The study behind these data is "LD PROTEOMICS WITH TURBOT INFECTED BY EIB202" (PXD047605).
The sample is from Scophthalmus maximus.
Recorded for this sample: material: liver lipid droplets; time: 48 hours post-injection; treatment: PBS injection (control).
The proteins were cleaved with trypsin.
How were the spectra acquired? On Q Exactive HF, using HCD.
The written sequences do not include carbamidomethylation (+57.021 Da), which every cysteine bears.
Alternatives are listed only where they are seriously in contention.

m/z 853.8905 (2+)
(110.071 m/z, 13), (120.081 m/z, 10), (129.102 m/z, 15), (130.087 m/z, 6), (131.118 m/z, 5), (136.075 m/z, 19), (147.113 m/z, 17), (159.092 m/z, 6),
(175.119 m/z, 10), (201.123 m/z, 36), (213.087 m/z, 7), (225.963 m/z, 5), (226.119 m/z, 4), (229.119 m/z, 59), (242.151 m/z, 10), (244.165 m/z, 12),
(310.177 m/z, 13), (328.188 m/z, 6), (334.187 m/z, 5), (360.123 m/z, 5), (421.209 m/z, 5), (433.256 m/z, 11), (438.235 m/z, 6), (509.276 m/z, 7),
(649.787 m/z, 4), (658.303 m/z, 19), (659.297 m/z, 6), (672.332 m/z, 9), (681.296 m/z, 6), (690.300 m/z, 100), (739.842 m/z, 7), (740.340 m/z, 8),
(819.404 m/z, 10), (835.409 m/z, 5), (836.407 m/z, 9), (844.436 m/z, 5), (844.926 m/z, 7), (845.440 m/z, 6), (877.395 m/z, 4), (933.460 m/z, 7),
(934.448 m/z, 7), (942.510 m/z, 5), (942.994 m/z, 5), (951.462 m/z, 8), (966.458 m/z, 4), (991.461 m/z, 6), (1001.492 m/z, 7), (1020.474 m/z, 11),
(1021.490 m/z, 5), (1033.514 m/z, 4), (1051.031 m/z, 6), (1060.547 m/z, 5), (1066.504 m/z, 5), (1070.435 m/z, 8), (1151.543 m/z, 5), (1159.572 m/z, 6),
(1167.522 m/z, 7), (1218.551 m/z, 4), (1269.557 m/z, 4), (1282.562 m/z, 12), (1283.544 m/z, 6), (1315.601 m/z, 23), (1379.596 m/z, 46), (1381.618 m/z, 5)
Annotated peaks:
690.300: y11²⁺
229.119: b2
1379.596: y11
201.123: a2
1315.601: y11-CH4SO
658.303: y11-CH4SO²⁺
136.075: imm. Y
147.113: y1
129.102: y1-H2O
310.177: y2
1282.562: y10
1020.474: y8
120.081: imm. F
819.404: y6
672.332: y5
740.340: y12²⁺ 13C
933.460: y7
739.842: y12²⁺
1167.522: y9
509.276: y4
213.087: PD internal
328.188: b3
438.235: y3
681.296: y11-H2O²⁺
130.087: y1-NH3
360.123: PDM(+15.99) internal
421.209: y3-NH3
1218.551: y10-CH4SO
1269.557: b11
Leading candidate: DLVPDM(+15.99)SNFYAQYK
How sure: very strong, 99%
Next best: none
Chemical formula: C77H111N17O25S
Calculated monoisotopic mass: 1705.7658 Da
Mass error: +0.4 ppm
Bonds covered: 12 of 13
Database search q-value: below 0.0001
Precursor neutral mass: 1705.766 Da